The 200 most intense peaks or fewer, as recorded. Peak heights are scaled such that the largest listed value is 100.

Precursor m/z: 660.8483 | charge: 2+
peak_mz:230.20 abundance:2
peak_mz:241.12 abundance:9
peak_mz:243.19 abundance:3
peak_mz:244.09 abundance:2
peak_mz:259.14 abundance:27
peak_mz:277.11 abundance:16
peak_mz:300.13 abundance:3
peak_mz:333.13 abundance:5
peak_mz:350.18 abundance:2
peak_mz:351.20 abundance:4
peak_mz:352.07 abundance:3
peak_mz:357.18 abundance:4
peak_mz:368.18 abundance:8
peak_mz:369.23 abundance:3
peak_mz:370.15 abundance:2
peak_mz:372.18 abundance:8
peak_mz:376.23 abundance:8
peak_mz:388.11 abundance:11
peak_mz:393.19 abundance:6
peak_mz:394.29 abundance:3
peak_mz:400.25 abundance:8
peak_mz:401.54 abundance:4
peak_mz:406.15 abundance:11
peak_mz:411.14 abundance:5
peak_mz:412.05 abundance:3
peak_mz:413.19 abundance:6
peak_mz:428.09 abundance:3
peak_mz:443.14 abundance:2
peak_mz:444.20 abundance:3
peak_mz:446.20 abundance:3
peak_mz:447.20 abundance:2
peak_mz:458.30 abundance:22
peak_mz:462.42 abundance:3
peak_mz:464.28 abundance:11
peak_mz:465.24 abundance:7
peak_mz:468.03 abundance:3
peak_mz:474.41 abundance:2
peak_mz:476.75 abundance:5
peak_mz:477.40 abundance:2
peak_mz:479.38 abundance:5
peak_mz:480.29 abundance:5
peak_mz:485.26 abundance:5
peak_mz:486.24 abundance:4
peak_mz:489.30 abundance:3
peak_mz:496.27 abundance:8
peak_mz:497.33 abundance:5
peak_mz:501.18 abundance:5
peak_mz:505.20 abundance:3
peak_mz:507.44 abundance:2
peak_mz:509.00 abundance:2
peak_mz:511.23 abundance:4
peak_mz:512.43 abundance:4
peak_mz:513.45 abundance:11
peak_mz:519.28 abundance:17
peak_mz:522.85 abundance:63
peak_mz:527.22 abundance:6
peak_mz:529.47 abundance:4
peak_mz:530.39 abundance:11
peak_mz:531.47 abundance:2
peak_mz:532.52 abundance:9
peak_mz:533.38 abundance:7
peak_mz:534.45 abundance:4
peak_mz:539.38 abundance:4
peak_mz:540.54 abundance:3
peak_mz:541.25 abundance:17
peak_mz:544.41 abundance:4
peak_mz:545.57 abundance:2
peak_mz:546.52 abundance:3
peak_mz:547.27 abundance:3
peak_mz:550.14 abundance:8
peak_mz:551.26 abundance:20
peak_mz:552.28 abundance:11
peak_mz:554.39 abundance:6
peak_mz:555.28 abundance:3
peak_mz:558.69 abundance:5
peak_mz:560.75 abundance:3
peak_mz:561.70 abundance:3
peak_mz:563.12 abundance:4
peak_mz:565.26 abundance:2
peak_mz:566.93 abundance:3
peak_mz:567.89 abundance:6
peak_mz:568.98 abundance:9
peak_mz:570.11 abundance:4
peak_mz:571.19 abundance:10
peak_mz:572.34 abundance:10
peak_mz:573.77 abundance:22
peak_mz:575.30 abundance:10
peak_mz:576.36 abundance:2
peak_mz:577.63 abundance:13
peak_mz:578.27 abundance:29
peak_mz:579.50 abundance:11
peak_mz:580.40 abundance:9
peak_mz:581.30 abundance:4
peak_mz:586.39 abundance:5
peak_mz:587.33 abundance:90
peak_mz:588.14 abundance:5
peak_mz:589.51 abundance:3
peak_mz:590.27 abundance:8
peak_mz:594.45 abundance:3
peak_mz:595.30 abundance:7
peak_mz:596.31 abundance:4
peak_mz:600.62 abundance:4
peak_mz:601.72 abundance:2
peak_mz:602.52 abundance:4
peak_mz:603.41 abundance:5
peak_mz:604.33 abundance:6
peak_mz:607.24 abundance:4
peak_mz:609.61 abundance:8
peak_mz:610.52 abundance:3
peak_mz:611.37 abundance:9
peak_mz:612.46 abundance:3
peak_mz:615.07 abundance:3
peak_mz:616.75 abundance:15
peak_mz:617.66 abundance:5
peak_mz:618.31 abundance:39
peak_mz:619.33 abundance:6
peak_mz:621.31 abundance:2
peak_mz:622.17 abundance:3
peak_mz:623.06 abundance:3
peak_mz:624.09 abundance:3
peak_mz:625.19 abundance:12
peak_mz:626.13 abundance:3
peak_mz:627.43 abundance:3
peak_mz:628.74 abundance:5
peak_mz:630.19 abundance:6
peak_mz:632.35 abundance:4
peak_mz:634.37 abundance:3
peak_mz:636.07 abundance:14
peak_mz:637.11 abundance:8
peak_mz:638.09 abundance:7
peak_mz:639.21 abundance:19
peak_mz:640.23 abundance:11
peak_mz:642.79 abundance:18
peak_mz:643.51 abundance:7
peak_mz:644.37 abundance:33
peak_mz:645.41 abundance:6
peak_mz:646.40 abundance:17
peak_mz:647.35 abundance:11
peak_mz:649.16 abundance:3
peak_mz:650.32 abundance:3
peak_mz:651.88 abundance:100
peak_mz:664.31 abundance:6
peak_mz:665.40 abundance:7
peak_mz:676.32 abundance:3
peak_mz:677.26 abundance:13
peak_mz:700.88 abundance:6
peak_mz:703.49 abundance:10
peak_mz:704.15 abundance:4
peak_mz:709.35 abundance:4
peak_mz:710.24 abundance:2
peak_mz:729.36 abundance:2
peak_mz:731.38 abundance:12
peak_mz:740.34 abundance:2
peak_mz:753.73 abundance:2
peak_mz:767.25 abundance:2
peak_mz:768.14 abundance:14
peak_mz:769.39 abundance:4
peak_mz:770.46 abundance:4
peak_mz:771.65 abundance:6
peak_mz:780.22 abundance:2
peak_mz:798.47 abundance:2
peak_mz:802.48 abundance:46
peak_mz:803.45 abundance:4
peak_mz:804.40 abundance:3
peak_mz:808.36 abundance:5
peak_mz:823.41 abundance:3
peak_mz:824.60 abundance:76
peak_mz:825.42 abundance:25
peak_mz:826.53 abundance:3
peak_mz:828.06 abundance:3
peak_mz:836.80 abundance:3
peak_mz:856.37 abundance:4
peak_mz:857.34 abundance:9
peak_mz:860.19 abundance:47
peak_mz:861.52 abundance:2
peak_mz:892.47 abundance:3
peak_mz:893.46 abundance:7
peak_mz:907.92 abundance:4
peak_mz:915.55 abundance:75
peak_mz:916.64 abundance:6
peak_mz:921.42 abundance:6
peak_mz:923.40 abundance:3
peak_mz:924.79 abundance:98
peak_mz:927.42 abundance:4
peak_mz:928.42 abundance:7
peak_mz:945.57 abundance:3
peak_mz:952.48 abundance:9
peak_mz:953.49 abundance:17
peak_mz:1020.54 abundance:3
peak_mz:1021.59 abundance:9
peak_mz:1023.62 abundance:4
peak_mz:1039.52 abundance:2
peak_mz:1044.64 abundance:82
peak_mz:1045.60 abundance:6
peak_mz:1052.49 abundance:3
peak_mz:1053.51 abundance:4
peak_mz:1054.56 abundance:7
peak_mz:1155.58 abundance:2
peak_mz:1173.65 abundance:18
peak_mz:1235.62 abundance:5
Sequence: (+229.16)-GILMSALEEE (99%)
Molecular formula: C54[13C]4H98N11[15N]O20S | Theoretical neutral mass: 1319.6846 Da | Explained intensity: 27% | Order not fixed by the main ion series: G1-I2
Labelled peaks: {"259.14": "a1 or y2-18", "277.11": "y2", "388.11": "y3-18", "400.25": "b2", "406.15": "y3", "513.45": "b3", "519.28": "y4", "590.27": "y5", "644.37": "b4", "645.41": "b4 iso1", "651.88": "parent-18^2+", "677.26": "y6", "703.49": "a5", "731.38": "b5", "802.48": "b6", "803.45": "b6 iso1", "808.36": "y7", "915.55": "b7", "916.64": "b7 iso1", "921.42": "y8", "1044.64": "b8", "1045.60": "b8 iso1", "1173.65": "b9"}

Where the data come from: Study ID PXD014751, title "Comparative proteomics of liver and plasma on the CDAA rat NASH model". The sample originates from Rattus norvegicus. Sample conditions: strain: Han Wistar (RjHan:WI); time: 12 weeks on diet; diet: CDAA and CSAA animals mixed in one TMT plex. Protein cleavage by trypsin. Fragmentation was carried out by CID, with Orbitrap Fusion Lumos as the instrument. The fragment scans are low resolution (about ±0.5 m/z).